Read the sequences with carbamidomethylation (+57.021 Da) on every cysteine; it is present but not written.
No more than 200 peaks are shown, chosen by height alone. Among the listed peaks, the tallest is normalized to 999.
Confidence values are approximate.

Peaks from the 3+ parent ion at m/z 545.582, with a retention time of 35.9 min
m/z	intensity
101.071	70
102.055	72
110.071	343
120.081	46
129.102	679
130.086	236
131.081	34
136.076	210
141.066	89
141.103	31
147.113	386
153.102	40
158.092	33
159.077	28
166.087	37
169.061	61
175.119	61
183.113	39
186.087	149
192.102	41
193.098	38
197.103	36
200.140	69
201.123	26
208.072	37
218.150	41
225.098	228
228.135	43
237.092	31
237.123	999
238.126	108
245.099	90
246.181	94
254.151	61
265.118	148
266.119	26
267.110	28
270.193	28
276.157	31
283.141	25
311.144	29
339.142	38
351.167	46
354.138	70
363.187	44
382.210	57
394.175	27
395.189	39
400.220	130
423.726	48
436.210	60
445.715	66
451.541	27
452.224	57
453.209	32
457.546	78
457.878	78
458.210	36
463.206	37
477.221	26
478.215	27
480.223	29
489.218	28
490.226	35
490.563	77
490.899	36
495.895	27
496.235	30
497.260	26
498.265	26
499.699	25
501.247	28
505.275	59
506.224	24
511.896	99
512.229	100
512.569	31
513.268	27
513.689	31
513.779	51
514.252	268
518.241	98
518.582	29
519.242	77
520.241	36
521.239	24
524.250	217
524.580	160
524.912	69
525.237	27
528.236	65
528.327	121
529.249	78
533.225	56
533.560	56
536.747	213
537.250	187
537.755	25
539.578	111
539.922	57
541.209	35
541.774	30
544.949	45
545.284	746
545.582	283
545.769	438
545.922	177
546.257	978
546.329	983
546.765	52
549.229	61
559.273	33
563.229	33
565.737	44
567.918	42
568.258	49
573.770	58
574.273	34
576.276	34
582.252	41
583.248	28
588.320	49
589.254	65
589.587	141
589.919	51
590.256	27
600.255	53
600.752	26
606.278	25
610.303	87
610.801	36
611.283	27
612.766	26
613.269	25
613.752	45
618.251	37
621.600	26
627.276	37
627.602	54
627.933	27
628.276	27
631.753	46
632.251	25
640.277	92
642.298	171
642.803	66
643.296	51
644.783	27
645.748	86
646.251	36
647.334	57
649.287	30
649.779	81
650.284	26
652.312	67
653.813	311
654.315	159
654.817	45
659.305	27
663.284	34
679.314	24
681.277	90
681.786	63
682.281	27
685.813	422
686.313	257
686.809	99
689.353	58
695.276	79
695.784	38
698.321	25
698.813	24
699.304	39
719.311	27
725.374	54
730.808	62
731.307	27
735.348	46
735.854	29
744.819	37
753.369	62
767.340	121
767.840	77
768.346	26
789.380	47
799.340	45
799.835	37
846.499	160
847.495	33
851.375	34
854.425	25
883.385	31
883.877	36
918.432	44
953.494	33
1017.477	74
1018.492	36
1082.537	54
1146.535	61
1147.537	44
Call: TYSHEVEHM(ox)CVVK (confidence 0.99)
PTMs: oxidation on M9; Chemical formula: C69H107N19O23S2; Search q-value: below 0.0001; Precursor neutral mass: 1633.724 Da
Matched peaks:
mz,ion
102.055,immonium E
110.071,immonium H
129.102,y1-H2O
130.086,y1-NH3
136.076,immonium Y
147.113,y1
237.123,a2
238.126,a2 iso1
246.181,y2
265.118,b2
266.119,b2 iso1
354.138,int SHE
395.189,y6(2+)
453.209,int SHEV
457.546,y11(3+)
457.878,y11(3+) iso1
458.210,y11(3+) iso2
489.218,b4
505.275,y4
511.896,y12(3+)
512.229,y12(3+) iso1
524.250,p-CH4SO(3+)
524.580,p-CH4SO(3+) iso1
524.912,p-CH4SO(3+) iso2
539.578,p-H2O(3+)
545.582,p(3+)
565.737,b9(2+)
573.770,y9(2+)
574.273,y9(2+) iso1
588.320,y5-CH4SO
590.256,a5
610.303,y10-CH4SO(2+)
610.801,y10-CH4SO(2+) iso1
618.251,b5
642.298,y10(2+)
642.803,y10(2+) iso1
645.748,b10(2+)
646.251,b10(2+) iso1
652.312,y5
653.813,y11-CH4SO(2+)
654.315,y11-CH4SO(2+) iso1
654.817,y11-CH4SO(2+) iso2
685.813,y11(2+)
686.313,y11(2+) iso1
686.809,y11(2+) iso2
695.276,b11(2+)
695.784,b11(2+) iso1
699.304,b6-H2O
725.374,y6-CH4SO
735.348,y12-CH4SO(2+)
735.854,y12-CH4SO(2+) iso1
744.819,b12(2+)
767.340,y12(2+)
767.840,y12(2+) iso1
768.346,y12(2+) iso2
789.380,y6
854.425,y7-CH4SO
918.432,y7
953.494,y8-CH4SO
1017.477,y8
1082.537,y9-CH4SO
1146.535,y9
1147.537,y9 iso1

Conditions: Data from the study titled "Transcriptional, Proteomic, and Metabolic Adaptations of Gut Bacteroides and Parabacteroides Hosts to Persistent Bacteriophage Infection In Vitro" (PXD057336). Proteins were subjected to digestion with trypsin. MS instrument: Orbitrap Exploris 480 | fragmentation: HCD.